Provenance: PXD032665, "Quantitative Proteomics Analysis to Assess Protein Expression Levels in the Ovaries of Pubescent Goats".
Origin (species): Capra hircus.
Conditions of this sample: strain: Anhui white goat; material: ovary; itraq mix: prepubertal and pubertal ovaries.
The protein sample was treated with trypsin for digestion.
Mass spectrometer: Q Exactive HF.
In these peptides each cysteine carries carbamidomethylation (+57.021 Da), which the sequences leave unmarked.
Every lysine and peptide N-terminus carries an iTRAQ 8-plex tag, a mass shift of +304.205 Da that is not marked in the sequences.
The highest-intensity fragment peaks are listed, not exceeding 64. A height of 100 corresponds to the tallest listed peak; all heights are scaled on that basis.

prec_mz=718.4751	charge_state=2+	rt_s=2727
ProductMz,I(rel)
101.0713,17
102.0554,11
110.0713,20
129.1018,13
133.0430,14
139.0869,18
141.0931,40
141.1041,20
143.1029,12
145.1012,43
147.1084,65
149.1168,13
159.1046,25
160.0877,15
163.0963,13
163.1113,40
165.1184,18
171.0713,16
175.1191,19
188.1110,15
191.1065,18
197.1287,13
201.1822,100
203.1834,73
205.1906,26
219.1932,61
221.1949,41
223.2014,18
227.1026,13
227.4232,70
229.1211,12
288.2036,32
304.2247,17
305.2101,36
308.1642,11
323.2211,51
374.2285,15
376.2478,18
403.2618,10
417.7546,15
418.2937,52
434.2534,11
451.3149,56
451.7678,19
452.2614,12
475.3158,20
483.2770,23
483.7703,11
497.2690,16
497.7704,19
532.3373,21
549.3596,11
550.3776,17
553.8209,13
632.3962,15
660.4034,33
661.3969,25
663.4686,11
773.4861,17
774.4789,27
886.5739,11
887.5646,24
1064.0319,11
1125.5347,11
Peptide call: LNQLLVK (confidence 90%)
Modified residues: only the fixed ones
Monoisotopic mass: 1434.9384 Da
Mass error: -1.9 ppm
Intensity explained: 18%
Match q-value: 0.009
Source protein: Heat shock protein 75 kDa, mitochondrial (TRAP1, A0A452FD38)
Residues: 692-698
Taxon: Capra hircus
Neutral mass: 1434.936 Da
Peak annotations: 101.07 is immonium Q, 305.21 is tag ion, 418.29 is b1, 451.31 is y1, 532.34 is b2, 550.38 is y2, 632.40 is a3, 660.40 is b3, 663.47 is y3, 773.49 is b4, 886.57 is b5